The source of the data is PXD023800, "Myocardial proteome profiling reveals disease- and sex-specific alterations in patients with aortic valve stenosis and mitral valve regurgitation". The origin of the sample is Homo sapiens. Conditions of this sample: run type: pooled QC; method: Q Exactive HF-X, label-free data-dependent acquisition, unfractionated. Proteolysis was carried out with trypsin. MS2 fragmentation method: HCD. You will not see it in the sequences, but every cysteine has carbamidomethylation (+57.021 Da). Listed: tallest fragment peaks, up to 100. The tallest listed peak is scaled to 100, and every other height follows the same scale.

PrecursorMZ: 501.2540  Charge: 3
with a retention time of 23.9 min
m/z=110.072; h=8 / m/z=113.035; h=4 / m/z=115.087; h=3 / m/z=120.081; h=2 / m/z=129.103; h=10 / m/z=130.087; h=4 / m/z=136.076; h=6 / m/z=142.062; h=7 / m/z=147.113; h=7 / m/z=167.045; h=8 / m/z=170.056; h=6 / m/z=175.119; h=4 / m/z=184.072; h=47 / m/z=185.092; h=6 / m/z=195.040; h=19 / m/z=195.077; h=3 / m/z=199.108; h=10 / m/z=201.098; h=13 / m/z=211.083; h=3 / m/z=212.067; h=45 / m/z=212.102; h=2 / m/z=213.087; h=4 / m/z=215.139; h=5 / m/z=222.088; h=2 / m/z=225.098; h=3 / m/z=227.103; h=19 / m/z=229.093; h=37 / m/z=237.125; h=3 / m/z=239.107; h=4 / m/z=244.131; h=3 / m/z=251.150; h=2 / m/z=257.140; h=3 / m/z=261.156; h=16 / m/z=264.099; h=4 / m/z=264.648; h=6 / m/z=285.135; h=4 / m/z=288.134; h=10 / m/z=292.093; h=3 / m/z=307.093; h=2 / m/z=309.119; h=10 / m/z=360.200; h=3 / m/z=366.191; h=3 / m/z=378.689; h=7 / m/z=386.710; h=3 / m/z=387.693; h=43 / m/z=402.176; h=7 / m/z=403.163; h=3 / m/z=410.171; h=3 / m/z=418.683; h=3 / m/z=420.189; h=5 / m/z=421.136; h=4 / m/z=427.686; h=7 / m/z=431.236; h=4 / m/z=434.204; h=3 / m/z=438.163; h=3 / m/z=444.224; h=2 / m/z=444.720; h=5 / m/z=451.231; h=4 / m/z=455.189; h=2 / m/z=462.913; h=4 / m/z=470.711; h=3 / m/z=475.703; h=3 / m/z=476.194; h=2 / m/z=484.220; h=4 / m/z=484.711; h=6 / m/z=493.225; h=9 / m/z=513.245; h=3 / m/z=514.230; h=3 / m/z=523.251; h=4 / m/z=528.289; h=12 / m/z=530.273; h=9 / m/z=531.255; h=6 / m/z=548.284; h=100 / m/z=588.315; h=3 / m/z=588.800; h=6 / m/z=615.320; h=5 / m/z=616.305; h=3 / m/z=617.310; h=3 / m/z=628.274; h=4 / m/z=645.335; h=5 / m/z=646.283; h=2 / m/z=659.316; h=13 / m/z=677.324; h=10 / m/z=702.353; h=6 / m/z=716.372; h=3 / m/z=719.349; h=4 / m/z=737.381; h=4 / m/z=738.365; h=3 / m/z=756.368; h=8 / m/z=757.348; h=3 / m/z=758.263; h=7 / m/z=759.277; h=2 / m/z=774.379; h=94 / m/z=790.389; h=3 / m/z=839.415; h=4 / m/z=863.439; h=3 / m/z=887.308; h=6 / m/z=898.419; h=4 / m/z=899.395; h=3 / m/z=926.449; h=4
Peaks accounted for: 110.072 -> imm H, 175.119 -> y1, 185.092 -> a2, 195.077 -> b2-H2O, 213.087 -> b2, 264.648 -> y5++, 360.200 -> y3, 431.236 -> y4, 444.224 -> b8++, 462.913 -> y13+++, 523.251 -> y10-H2O++, 528.289 -> y5, 588.800 -> y11++, 615.320 -> y6, 645.335 -> y12++, 702.353 -> y7, 839.415 -> y8, 926.449 -> y9
Assignment: DPLLHSHSSPAGQR
Confidence in the match: 0.90
Mods: none
Monoisotopic mass: 1500.7433 Da
Mass error: -2.1 ppm
Share of listed intensity explained: 10%
Bond coverage: 11 of 13
From protein: Xin actin-binding repeat-containing protein 1 (XIRP1, Q702N8)
Residues: 1289-1302
Taxon: Homo sapiens
Residues the ladder does not order: L4-H5, G12-Q13